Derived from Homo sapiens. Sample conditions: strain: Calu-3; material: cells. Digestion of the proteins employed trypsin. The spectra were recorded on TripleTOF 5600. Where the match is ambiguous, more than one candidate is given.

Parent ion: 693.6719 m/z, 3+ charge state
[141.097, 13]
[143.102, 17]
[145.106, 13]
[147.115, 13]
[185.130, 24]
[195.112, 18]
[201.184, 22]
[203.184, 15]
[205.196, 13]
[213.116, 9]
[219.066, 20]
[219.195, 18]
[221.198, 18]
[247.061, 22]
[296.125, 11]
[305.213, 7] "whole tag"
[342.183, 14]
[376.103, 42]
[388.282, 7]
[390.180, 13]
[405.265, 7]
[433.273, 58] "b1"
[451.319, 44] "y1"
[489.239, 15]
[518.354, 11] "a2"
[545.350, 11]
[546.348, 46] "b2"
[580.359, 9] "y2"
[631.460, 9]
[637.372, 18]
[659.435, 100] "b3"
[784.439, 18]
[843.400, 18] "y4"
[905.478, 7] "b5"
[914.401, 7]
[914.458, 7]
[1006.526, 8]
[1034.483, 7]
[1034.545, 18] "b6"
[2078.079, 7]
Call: (itraq8)-QLLPC(mmts)EMAC(mmts)NEK(itraq8)
Posterior probability: 0.99
Modified residues: an iTRAQ 8-plex tag on the N-terminus, methylthio (MMTS) blocking on C5, methylthio (MMTS) blocking on C9 and an iTRAQ 8-plex tag on K12; Chemical formula: C72[13C]14H147N21[15N]2O25S5; Calculated mass: 2077.9952 Da; Precursor error: -0.7 ppm; Explained intensity: 42%; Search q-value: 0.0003; Observed mass: 2077.994 Da; Order taken from the database: P4-C5, M7-A8, C9-N10